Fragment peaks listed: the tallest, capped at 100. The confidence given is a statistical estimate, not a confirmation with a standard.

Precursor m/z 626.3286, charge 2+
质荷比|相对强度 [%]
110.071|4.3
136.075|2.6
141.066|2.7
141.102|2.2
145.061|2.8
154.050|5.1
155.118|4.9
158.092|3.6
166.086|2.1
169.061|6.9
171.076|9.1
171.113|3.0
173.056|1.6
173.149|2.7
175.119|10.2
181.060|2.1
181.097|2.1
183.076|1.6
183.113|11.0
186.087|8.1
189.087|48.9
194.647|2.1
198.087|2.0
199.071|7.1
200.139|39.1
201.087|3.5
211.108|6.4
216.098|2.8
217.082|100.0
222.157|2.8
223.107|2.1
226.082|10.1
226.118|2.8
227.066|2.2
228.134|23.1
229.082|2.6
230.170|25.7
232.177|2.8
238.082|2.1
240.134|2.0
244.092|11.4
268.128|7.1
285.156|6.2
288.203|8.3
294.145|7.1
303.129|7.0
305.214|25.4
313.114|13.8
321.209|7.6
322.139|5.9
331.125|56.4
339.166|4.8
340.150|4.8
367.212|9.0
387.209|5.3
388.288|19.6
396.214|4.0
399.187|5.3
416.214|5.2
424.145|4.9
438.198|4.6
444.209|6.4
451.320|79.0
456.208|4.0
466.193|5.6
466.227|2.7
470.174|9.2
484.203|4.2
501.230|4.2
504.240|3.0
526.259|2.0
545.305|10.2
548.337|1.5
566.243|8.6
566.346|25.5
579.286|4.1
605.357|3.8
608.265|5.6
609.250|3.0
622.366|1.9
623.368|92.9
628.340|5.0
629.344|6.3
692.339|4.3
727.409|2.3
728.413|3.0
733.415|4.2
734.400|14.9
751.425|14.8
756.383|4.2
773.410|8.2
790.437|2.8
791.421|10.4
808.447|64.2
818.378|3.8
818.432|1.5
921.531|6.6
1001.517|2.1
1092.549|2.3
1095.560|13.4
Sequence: SENLGQGDK[+304.2071], confident, 99%
Molecular formula: C45[13C]7H87N13[15N]2O20
Calculated mass: 1250.6427 Da
Precursor error: -0.1 ppm
Share of listed intensity explained: 69%
Bond coverage: 7 of 8
Source protein: Replication protein A 70 kDa DNA-binding subunit (Rpa1, Q8VEE4)
Species: Mus musculus
Annotated peaks:
GD-CO internal: 145.061
GQ-CO internal: 158.092
LG internal: 171.113
GD internal: 173.056
GQ internal: 186.087
a2+: 189.087
b2-H2O+: 199.071
NL-CO internal: 200.139
EN-CO internal: 216.098
b2+: 217.082
EN-H2O internal: 226.082
NL internal: 228.134
EN internal: 244.092
NLG internal: 285.156
a3+: 303.129
whole tag: 305.214
b3-H2O+: 313.114
b3+: 331.125
y4-H2O++: 367.212
y5-NH3++: 396.214
a4+: 416.214
b4+: 444.209
y1+: 451.320
b5-NH3+: 484.203
b5+: 501.230
y2-H2O+: 548.337
y2+: 566.346
y3-H2O+: 605.357
y3+: 623.368
y4-H2O+: 733.415
y4-NH3+: 734.400
y4+: 751.425
y5-H2O+: 790.437
y5-NH3+: 791.421
y5+: 808.447
y6+: 921.531

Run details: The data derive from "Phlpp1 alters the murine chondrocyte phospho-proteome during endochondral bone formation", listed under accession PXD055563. Sample from Mus musculus. Sample details: material: chondrocytes; extract: total protein (unenriched); fraction: 06. The protein sample was treated with trypsin for digestion. The instrument was Orbitrap Fusion Lumos.